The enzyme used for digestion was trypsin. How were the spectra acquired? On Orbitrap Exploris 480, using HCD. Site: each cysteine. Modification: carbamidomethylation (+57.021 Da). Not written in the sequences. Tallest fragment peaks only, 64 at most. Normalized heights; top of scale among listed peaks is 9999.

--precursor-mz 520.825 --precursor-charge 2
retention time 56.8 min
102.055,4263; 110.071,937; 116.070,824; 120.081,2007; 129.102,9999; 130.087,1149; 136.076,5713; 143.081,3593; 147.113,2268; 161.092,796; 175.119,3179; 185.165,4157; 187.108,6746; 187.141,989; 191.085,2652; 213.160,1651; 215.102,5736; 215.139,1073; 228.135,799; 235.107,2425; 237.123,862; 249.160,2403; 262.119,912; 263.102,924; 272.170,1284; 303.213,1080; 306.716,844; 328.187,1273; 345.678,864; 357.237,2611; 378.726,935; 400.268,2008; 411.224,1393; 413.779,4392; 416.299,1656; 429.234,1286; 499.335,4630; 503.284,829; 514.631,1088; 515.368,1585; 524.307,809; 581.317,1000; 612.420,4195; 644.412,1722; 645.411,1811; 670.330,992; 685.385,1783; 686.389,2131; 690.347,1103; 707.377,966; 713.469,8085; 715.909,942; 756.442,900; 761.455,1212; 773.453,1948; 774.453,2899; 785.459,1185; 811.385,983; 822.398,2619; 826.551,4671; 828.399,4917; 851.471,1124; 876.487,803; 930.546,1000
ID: DVLTLVKPR
Confidence in the match: 0.99
Modifications: none | Theoretical neutral mass: 1039.6390 Da | Cleavages seen: 7 of 8 | Measured neutral mass: 1039.635 Da | Termini: one end was not made by the enzyme | Order not shown by the fragments: D1-V2
Interpreted peaks: 175.119 -> y1; 187.108 -> a2; 215.102 -> b2; 272.170 -> y2; 306.716 -> y5^2; 328.187 -> b3; 357.237 -> y6^2; 400.268 -> y3; 411.224 -> b4-H2O; 413.779 -> y7^2; 429.234 -> b4; 499.335 -> y4; 524.307 -> b5-H2O; 612.420 -> y5; 713.469 -> y6; 826.551 -> y7